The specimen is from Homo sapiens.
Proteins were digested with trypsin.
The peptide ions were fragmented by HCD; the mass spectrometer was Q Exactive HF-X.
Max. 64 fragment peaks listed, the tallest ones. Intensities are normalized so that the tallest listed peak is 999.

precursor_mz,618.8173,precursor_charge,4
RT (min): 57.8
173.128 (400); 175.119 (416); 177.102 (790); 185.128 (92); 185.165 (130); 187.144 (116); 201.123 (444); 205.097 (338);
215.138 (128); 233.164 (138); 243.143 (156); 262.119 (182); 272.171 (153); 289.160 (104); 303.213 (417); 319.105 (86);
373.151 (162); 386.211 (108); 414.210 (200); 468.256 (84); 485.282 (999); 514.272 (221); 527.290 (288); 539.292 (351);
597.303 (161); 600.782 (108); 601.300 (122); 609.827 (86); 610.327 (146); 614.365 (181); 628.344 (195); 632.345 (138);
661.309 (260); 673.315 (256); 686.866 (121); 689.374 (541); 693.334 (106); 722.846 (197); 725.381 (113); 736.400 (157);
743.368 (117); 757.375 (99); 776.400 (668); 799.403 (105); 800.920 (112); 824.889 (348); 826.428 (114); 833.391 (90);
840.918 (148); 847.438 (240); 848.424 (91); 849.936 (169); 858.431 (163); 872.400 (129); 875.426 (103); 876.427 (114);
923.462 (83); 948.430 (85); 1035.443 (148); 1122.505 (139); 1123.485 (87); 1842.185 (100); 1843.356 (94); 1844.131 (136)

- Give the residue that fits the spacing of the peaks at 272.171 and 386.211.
  The interval measures 114.040 and matches asparagine (N), residue mass 114.043.

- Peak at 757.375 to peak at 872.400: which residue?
  Gap 115.025: aspartate (D), residue mass 115.027.

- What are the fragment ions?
  y1 +R = 175.119, y2 +P = 272.171, y3 +N = 386.211, y4 +Q = 514.272, y5 +M(ox) = 661.309, y7 +TI = 875.426, y11²⁺ = 686.866, y12²⁺ +V = 736.400, y13²⁺ +E = 800.920, y14²⁺ +D = 858.431, b4 = 414.210, b5 +L = 527.290, b6 +T = 628.344, b7 +E = 757.375, b8 +D = 872.400, b12²⁺ = 693.334, b14²⁺ +VI = 799.403, b15²⁺ +T = 849.936, y5-CH4SO = 597.303, b6-H2O = 610.327, b15-H2O²⁺ = 840.918, y7 M+1 = 876.427

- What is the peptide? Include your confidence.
  RAGELTEDEVERVITIM(ox)QNPR
Reliability: near certain, 99%

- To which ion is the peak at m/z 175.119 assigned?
  m/z 175.119: y1, the last residue (R), charge 1+.

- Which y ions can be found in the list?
  y1, y2, y3, y4, y5, y7, y11, y12, y13 and y14.

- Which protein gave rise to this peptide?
  Small ribosomal subunit protein uS13 (RPS18, P62269), residues 55 to 75.